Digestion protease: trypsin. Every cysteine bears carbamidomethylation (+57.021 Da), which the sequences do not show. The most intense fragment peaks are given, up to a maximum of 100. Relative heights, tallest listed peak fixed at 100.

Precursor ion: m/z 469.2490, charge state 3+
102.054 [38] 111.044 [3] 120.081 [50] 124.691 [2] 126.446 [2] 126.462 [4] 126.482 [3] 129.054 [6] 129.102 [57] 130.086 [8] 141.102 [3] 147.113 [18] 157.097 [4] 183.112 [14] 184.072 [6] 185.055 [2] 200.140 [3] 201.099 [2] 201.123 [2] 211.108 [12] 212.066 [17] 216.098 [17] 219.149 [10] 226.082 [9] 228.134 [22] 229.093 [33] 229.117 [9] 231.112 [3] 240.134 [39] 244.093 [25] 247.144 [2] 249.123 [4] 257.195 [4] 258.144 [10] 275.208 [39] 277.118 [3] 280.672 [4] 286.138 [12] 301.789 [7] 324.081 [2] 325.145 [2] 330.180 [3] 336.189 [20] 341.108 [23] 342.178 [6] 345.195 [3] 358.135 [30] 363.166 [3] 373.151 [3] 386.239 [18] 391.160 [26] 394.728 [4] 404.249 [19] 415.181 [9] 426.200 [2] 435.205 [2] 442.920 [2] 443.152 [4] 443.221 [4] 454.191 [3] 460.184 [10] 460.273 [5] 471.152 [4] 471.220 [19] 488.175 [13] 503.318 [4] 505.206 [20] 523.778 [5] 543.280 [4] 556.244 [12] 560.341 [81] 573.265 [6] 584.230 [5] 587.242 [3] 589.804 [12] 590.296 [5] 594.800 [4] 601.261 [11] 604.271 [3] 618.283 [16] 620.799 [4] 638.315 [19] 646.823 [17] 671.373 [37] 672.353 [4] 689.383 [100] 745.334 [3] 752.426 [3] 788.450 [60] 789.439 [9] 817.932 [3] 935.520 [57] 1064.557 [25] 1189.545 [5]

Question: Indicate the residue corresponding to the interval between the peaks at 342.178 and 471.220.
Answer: A residue mass of 129.043, that of glutamate (E), matches the observed gap of 129.042.

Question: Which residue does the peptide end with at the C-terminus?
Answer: Lysine [K].

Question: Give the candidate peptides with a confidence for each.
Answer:
1. INNEFVEGVEKK, probability 99%

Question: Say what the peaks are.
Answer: y1+ 147.113, y2+ 275.208, y3+ 404.249, y4+ 503.318, y5+ 560.341, y5++ 280.672, y6+ 689.383, y6++ 345.195, y7+ 788.450, y7++ 394.728, y8+ 935.520, y9+ 1064.557, y10++ 589.804, y11++ 646.823, b2+ 228.134, b3+ 342.178, b4+ 471.220, b5+ 618.283, y1-H2O+ 129.102, y1-NH3+ 130.086, y2-H2O+ 257.195, y3-H2O+ 386.239, y6-H2O+ 671.373, y6-NH3+ 672.353, y6-H2O++ 336.189, y9-H2O++ 523.778, y11-NH3++ 638.315, b2-NH3+ 211.108, b4-NH3+ 454.191, b5-NH3+ 601.261, a2+ 200.140, a4+ 443.221, a5+ 590.296, int. GV 157.097, int. NN-CO 201.099, int. VE-CO 201.123, int. NE-CO 216.098, int. FV-CO 219.149, int. NE-H2O 226.082, int. NN 229.093, int. VE 229.117, int. EK-H2O 240.134, int. NE 244.093, int. FV 247.144, int. EF-CO 249.123, int. EK 258.144, int. EF 277.118, int. VEG 286.138, int. NNE 358.135, int. NEF-H2O 373.151, int. NEF 391.160, int. EGVE 415.181, int. NNEF 505.206, immonium E 102.054, immonium F 120.081

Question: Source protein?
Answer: Aldehyde dehydrogenase (SMACR_08869, A0A8S8ZEQ2), residues 25 to 36.

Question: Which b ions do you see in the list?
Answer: b2, b3, b4 and b5.

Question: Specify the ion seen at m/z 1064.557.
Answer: m/z 1064.557 = y9+; the last 9 residues (EFVEGVEKK), charge 1+.

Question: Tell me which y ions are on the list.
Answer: y1, y2, y3, y4, y5, y6, y7, y8, y9, y10 and y11.